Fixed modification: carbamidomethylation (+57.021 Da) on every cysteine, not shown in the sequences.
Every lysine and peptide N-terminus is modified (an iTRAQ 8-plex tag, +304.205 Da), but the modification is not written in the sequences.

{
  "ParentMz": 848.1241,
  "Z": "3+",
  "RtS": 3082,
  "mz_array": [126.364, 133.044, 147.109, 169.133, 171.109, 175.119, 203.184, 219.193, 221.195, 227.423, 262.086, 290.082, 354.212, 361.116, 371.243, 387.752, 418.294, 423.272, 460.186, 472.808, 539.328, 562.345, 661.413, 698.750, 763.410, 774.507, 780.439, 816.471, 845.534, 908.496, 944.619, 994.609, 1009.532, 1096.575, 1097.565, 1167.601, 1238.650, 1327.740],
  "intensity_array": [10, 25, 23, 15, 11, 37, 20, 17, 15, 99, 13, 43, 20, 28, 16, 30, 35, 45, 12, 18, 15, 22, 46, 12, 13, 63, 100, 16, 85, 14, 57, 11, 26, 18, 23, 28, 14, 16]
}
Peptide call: IGSVLAVCEAAASTQPSGPAPVR
P(correct): 99%
Runners-up: none close
Mods: only the fixed ones | Molecular formula: C102[13C]7H184N31[15N]O35S | Backbone bonds with an ion: 15 of 22 | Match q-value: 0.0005
Assigned peaks: {"imm C(cam)": 133.044, "y1": 175.119, "internal CE-28": 262.086, "internal CE": 290.082, "y3-17": 354.212, "internal CEA": 361.116, "y3": 371.243, "b1": 418.294, "internal AVCE": 460.186, "y5": 539.328, "b3": 562.345, "b4": 661.413, "y8-17": 763.410, "b5": 774.507, "y8": 780.439, "b6": 845.534, "y9": 908.496, "b7": 944.619, "y10": 1009.532, "y11": 1096.575, "y12": 1167.601, "y13": 1238.650}

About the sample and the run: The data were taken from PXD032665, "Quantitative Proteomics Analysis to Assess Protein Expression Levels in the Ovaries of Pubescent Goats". Sampled organism(s): Capra hircus. The sample: strain: Anhui white goat; material: ovary; itraq mix: prepubertal and pubertal ovaries. The proteins had been digested by trypsin. Instrument used: Q Exactive HF.